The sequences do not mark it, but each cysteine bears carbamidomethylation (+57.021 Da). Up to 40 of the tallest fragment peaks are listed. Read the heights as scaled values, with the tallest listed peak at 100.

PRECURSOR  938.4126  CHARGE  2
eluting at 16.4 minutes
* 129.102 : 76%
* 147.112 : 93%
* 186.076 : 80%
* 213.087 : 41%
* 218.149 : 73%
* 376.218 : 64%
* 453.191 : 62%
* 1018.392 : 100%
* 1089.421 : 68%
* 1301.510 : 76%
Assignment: RTEEEEEDAPDAQSAAK, strong
Elemental formula: C74H118N22O35
Theoretical neutral mass: 1874.8130 Da
Error: -1.3 ppm
Cleavages seen: 6 of 16
Source protein: Regulator of G protein signaling 10 (RGS10, A0A5F5PP32)
Residues: 318-334
Protein's organism: Equus caballus
Neutral mass: 1874.811 Da
Residues whose order the peaks leave open: R1-D8, P10-D11, A12-Q13, S14-A15
Annotation:
m/z 147.112: y1
m/z 218.149: y2
m/z 376.218: y4
m/z 1018.392: b8
m/z 1089.421: b9
m/z 1301.510: b11
m/z 129.102: y1-H2O
m/z 213.087: PD internal

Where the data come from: The sample was taken from Equus caballus. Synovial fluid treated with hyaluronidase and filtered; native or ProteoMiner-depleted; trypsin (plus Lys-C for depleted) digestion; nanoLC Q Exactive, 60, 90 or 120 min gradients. Recorded for this sample: material: synovial fluid; extract: ProteoMiner depleted. The digesting enzyme was trypsin. Instrument = Q Exactive.